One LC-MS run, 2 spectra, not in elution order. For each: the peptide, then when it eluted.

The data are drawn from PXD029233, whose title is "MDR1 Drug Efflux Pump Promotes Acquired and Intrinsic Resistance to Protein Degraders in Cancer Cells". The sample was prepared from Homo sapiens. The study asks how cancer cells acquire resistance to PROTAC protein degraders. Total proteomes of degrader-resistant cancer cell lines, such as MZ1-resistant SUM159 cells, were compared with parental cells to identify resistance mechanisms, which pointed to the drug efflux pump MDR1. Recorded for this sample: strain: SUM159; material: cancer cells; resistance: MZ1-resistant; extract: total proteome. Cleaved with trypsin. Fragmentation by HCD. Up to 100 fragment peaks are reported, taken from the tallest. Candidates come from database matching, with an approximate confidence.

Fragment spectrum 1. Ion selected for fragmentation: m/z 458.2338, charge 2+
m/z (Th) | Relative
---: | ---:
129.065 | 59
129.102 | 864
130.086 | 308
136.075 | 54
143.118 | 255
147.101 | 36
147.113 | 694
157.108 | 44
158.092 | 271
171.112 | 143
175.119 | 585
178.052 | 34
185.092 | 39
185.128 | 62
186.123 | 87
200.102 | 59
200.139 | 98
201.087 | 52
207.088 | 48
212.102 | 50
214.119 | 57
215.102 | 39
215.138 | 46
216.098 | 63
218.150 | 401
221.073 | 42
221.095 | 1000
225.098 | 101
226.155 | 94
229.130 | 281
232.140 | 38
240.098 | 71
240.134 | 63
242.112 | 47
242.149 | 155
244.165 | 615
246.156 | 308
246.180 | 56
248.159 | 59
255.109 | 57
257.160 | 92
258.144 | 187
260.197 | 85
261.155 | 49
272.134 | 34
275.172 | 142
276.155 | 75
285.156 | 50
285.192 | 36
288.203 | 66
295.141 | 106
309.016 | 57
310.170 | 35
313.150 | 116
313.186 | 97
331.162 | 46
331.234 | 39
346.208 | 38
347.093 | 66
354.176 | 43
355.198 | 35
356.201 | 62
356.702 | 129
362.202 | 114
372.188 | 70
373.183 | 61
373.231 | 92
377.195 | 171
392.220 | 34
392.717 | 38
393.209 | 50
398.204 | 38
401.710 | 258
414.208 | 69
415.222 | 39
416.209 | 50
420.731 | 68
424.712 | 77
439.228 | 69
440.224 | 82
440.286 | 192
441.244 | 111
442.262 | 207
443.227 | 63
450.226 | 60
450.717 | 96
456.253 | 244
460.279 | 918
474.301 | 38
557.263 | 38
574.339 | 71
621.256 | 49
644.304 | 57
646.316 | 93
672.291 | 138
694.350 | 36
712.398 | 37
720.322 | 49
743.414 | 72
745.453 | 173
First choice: AGKN(deam)QGDPK
Confidence in the match: fairly confident
Competing matches: none in contention
Peak identities: 129.065 = b2, 129.102 = y1-H2O, 130.086 = y1-NH3, 147.113 = y1, 226.155 = y2-H2O, 240.134 = b3-NH3, 242.112 = b5-NH3++, 244.165 = y2, 257.160 = b3, 354.176 = b4-H2O, 372.188 = b4, 398.204 = y4-H2O, 416.209 = y4, 557.263 = b6, 672.291 = b7
RT: 0.8 min

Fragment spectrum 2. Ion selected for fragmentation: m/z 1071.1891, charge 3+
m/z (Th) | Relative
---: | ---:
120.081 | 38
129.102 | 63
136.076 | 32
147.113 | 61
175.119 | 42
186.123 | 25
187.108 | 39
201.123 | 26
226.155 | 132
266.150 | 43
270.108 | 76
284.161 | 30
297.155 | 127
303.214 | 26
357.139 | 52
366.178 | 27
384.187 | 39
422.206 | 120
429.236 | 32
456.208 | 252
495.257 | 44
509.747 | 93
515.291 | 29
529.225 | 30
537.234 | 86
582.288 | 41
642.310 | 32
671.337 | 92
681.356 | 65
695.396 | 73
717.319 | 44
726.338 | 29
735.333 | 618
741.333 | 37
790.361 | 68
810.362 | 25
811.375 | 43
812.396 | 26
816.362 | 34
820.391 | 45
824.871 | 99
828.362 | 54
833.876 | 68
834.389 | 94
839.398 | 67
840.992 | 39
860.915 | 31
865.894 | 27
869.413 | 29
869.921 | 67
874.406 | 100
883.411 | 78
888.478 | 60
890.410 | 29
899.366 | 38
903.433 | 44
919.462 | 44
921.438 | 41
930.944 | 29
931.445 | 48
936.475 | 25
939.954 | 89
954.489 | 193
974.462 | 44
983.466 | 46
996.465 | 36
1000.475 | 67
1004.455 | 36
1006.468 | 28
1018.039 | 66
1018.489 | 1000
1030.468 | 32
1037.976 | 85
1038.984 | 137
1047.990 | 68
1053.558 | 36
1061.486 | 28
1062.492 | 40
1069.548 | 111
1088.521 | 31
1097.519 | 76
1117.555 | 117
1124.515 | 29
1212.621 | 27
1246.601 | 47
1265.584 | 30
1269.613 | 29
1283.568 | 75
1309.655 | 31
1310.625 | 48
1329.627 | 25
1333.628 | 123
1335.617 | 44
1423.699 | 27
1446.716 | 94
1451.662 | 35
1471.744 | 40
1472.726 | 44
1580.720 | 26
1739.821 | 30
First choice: VSGPDPKPGSNC(cam)SPAQSVLSEVPSVPTN(deam)GM(ox)AK
Confidence in the match: confident
Competing matches: none in contention
Peak identities: 129.102 = y1-H2O, 147.113 = y1, 187.108 = b2, 201.123 = y2-NH3, 226.155 = PK internal, 266.150 = VPS-H2O internal, 270.108 = GPD internal, 284.161 = VPS internal, 297.155 = PAQ internal, 357.139 = SGPD internal, 384.187 = SPAQ internal, 422.206 = y4, 429.236 = VLSE internal, 456.208 = b5, 509.747 = y10++, 537.234 = y5, 671.337 = y7-CH4SO, 681.356 = b7, 717.319 = y7-H2O, 726.338 = b15++, 735.333 = y7, 790.361 = b16++, 824.871 = b17-H2O++, 833.876 = b17++, 874.406 = b18-H2O++, 883.411 = b18++, 921.438 = y9, 930.944 = b19-H2O++, 931.445 = b19-NH3++, 939.954 = b19++, 954.489 = y10-CH4SO, 974.462 = b20-H2O++, 983.466 = b20++, 1000.475 = y10-H2O, 1018.489 = y10, 1038.984 = b21-H2O++, 1047.990 = b21++, 1053.558 = y11-CH4SO, 1088.521 = y21++, 1097.519 = b22++, 1117.555 = y11, 1246.601 = y12, 1283.568 = b13, 1329.627 = b27-NH3++, 1333.628 = y13, 1446.716 = y14, 1451.662 = b15
RT: 122.5 min